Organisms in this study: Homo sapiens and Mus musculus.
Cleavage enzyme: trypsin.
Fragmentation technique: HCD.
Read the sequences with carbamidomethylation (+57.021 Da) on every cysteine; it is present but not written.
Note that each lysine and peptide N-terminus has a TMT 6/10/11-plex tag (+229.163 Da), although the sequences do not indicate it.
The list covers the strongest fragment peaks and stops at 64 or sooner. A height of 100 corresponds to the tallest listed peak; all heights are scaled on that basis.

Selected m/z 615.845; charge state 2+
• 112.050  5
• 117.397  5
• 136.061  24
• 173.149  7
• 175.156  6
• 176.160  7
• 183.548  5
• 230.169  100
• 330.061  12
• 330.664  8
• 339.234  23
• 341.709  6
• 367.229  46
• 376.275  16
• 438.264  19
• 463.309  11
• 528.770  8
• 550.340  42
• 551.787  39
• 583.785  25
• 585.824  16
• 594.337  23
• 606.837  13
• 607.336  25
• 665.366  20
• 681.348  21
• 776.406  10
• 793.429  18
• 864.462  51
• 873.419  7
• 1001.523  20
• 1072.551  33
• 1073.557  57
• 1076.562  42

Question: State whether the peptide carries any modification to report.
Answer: No.

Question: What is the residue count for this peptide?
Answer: Peptide length = 7 residues.

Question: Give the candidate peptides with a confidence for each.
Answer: HAQDSSK
Confidence: 99%

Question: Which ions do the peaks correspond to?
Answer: 230.169: whole tag | 339.234: a1 | 367.229: b1 | 376.275: y1 | 438.264: b2 | 463.309: y2 | 550.340: y3 | 606.837: prec-18^2 | 607.336: prec-17^2 | 665.366: y4 | 681.348: b4 | 776.406: y5-17 | 793.429: y5 | 864.462: y6

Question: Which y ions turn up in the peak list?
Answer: y1, y2, y3, y4, y5 and y6.

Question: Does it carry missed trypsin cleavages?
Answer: Zero missed sites.